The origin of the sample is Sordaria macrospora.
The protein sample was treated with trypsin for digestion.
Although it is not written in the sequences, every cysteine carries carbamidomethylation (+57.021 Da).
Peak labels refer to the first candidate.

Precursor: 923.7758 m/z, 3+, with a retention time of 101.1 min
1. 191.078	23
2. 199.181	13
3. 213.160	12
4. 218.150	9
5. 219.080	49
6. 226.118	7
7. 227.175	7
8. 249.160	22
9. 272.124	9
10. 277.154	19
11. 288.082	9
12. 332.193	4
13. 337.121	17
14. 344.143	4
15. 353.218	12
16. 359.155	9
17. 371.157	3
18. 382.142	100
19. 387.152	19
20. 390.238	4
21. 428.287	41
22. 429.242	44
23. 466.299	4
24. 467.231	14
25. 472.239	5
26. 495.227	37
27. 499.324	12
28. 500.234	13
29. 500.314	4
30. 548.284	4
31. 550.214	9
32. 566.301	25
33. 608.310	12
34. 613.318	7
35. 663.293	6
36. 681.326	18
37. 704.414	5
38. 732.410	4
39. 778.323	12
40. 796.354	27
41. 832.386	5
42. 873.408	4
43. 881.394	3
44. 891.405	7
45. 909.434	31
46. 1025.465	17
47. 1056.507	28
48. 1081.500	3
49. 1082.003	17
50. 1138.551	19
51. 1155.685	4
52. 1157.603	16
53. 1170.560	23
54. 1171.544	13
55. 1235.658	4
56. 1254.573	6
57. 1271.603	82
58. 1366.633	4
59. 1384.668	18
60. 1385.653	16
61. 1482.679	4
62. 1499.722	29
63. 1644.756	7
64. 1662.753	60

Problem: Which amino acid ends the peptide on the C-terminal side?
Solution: The residue is lysine (K).

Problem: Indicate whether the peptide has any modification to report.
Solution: Negative.

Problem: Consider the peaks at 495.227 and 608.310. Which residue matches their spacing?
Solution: A residue mass of 113.084, that of leucine or isoleucine (L/I), matches the observed gap of 113.083.

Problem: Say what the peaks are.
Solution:
199.181 int(II-CO)
218.150 y2
219.080 b2
227.175 int(II)
249.160 int(YI-CO)
272.124 int(DGV)
277.154 int(YI)
288.082 int(DDG)
332.193 y4
344.143 int(IDD)
382.142 b3
387.152 int(DDGV)
390.238 int(YII)
429.242 y5
467.231 a4
495.227 b4
566.301 y6
608.310 b5
681.326 y7
796.354 y8
909.434 y9
1056.507 y10
1081.500 y20++
1170.560 y11
1254.573 y12-NH3
1271.603 y12
1384.668 y13
1385.653 b12
1482.679 y14-NH3
1499.722 y14
1644.756 y15-H2O
1662.753 y15

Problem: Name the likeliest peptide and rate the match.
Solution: SMYIIIDDGVYDITNFLDDHPGGAK [firm]